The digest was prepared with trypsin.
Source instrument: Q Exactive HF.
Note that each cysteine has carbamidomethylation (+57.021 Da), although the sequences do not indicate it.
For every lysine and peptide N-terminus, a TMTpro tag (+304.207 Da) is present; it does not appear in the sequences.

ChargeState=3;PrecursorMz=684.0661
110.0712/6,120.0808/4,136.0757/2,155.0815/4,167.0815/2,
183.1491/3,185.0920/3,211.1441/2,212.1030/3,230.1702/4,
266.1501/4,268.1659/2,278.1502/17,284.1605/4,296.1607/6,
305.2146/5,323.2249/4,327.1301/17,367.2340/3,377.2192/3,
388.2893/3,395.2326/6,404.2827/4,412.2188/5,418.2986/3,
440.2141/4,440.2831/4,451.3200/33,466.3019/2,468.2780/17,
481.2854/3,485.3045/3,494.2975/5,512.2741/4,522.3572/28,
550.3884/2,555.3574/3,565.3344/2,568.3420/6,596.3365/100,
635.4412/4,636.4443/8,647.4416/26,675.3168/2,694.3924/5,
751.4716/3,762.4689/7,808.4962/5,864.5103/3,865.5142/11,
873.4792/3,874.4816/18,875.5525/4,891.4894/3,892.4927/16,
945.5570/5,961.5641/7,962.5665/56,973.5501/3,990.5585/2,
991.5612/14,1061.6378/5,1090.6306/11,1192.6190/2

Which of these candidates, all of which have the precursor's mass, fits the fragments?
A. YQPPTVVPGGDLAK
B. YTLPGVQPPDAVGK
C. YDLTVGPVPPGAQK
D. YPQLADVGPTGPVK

(A)

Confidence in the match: very high, 99%
Fragment assignments: 596.3365: b(2), 962.5665: a(6), 451.3200: y(1), 522.3572: y(2), 327.1301: int. PGGD, 278.1502: int. PPT-18, 468.2780: b(1), 961.5641: y(7), 296.1607: int. PPT, 568.3420: a(2), 494.2975: int. PPTVV, 305.2146: intact tag, 635.4412: y(3), 440.2831: a(1), 440.2141: int. PGGDL, 873.4792: b(5)-18, 891.4894: b(5), 864.5103: y(6), 481.2854: y(7)^2+, 212.1030: int. PGG, 990.5585: b(6), 136.0757: Y immonium